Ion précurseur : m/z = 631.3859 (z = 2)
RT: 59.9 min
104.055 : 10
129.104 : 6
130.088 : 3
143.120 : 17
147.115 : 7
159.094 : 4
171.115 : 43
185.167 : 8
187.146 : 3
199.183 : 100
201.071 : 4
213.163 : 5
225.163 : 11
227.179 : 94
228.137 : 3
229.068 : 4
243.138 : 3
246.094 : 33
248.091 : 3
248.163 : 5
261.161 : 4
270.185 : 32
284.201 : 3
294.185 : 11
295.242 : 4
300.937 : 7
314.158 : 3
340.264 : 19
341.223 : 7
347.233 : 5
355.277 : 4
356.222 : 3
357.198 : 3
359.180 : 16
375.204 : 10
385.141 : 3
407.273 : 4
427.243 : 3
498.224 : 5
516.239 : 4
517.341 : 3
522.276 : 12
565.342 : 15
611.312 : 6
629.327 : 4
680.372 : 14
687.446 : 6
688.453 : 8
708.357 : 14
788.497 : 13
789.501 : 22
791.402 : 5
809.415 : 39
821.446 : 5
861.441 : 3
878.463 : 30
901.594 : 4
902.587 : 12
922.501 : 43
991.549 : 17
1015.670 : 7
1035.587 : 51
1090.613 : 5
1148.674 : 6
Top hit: LLLLEDGTIFK - 99%
Modifications: none; Theoretical neutral mass: 1260.7329 Da; Mass error: +19.2 ppm; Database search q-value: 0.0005; Neutral mass: 1260.757 Da; Order taken from the database: G7-T8
Peak assignments: y1 147.115, y2 294.185, y3 407.273, y5 565.342, y6 680.372, y7 809.415, y8 922.501, y9 1035.587, y10 1148.674, b2 227.179, b3 340.264, y1-H2O 129.104, y1-NH3 130.088, y7-H2O 791.402, a2 199.183, int(LE) 243.138, int(LLE) 356.222
Likely co-fragmented peptide: MNLLTGLGIVTK (2+, m/z 630.38): b2 246.094, y2 248.163, y3 347.233, b3 359.180, y5 517.341, y7 687.446, y8 788.497

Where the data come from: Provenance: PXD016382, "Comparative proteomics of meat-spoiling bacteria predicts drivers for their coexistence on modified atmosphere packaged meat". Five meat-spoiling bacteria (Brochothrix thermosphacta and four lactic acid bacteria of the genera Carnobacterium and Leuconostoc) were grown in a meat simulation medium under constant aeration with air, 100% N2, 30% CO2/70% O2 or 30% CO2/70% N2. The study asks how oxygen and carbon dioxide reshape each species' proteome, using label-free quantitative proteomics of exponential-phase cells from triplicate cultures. Conditions of this sample: material: bacterial cells; medium: meat simulation medium; time: exponential growth phase. Enzyme used for proteolysis: trypsin. Instrument and fragmentation method: Q Exactive HF-X, HCD.